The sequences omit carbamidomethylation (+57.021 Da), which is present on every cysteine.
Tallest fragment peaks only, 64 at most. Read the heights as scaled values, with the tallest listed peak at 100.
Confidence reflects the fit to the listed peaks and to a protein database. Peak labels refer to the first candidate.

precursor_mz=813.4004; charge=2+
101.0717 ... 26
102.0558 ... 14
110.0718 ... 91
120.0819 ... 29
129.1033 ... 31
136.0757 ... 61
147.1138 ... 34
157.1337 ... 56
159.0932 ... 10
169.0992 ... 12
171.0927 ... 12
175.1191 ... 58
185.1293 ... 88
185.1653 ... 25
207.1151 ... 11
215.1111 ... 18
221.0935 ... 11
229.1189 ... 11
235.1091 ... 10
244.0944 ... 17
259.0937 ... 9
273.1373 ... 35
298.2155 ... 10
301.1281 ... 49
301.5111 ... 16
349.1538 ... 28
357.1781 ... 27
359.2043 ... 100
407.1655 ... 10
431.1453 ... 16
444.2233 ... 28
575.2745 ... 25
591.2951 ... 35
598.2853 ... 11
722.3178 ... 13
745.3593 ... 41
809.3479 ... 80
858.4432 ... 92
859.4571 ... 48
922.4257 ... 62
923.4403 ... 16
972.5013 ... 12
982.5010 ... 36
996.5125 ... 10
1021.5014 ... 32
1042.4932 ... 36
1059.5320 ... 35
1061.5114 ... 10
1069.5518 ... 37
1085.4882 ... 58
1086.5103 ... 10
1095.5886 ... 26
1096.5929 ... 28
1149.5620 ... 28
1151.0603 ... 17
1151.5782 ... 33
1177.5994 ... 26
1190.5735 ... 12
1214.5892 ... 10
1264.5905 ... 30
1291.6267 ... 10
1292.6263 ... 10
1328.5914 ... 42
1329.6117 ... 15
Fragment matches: y1 +R = 175.1191, y3 +PS = 359.2043, y5 +TD = 575.2745, y6 +M(ox) = 722.3178, y7 +S = 809.3479, y8 +L = 922.4257, y9 +Y = 1085.4882, y11 +DQ = 1328.5914, b2 +AL = 185.1293, b3 +L = 298.2155, y9-64 = 1021.5014, y10-64 = 1149.5620, y10-18(2+) = 598.2853, y11-64 = 1264.5905, a2 = 157.1337, internal-LDQ = 357.1781, Imm-Q = 101.0717, Imm-Y = 136.0757
Candidate peptides:
1. ALLDQYLSM(ox)TDPSR	0.90
Formula: C69H112N18O25S; Monoisotopic mass: 1624.7767 Da; Precursor mass error: +5.9 ppm; Share of listed intensity explained: 42%; Cleavages seen: 9 of 13; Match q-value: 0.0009; Observed mass: 1624.786 Da; Order not fixed by the main ion series: A1-L2, D4-Q5, T10-D11, P12-S13

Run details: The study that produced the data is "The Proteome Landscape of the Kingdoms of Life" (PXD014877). The protease used was trypsin. These are HCD spectra acquired on Q Exactive.